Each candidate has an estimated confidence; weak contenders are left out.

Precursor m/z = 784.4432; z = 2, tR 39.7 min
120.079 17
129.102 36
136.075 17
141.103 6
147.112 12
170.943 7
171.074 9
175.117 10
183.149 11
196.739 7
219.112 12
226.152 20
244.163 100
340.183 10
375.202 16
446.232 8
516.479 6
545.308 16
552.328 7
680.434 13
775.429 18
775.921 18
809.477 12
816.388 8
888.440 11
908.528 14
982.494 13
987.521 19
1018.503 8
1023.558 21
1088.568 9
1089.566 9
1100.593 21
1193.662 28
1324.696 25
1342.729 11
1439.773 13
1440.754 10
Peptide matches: {"KPLEIVEVDVAMPK": "very high"}
PTMs: none | Elemental formula: C71H122N16O21S | Theoretical neutral mass: 1566.8691 Da | Error: +1.7 ppm | Intensity explained: 73% | Order not fixed by the main ion series: L3-E4
Assignments:
244.163	y2
129.102	y1-H2O
1193.662	b11
1324.696	b12
1023.558	b9
1100.593	y10
226.152	b2
987.521	y9
775.429	precursor-H2O²⁺
775.921	precursor-NH3²⁺
375.202	y3
545.308	y5
908.528	b8
680.434	b6
1439.773	y13
147.112	y1
809.477	b7
1342.729	y12
888.440	y8
340.183	int. PLE
446.232	y4

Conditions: Digest: trypsin. The measurements used Orbitrap Exploris 480 as the mass spectrometer and HCD for fragmentation.